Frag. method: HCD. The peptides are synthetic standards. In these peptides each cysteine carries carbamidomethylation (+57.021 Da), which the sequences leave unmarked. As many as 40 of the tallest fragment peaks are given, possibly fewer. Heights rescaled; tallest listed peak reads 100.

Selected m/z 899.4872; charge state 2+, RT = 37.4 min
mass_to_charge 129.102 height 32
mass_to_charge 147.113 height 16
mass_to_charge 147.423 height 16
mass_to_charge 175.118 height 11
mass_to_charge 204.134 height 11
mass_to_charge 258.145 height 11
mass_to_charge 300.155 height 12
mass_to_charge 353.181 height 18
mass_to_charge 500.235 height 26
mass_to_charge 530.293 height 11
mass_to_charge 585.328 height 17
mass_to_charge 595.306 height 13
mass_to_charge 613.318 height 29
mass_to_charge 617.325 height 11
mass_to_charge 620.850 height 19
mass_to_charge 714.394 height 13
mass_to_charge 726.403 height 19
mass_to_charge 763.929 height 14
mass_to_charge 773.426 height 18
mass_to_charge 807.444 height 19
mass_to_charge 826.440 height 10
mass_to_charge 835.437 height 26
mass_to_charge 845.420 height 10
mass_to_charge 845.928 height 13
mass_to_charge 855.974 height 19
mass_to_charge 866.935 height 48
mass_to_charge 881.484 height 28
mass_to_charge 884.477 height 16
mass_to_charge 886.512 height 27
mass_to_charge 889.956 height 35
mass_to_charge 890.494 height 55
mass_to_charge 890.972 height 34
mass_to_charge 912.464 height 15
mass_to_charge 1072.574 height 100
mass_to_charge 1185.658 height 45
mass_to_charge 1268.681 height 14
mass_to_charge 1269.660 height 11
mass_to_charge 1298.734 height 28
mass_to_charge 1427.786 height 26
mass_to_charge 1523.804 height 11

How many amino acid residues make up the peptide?
Length: 17 residues.

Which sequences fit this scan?
1. SPSVELLGEIRSPSAQK (prob. 0.99)

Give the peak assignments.
y10 1072.574; y11 1185.658; prec-NH3 2+ 890.972; y1-H2O 129.102; b6 613.318; y12 1298.734; y8 886.512; b5 500.235; y13 1427.786; y15 2+ 807.444; y16 2+ 855.974; b7 726.403; y7 773.426; b4-H2O 353.181; a6 585.328; y1 147.113; a9 884.477; b9 912.464; y14 2+ 763.929; b12 1268.681; b6-H2O 595.306; y13 2+ 714.394; internal LGE 300.155; y5 530.293; y6 617.325; y2-NH3 258.145; b15 1523.804; b16 2+ 826.440

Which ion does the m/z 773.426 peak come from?
Identity of m/z 773.426: y7 - the last 7 residues (RSPSAQK), charge 1+.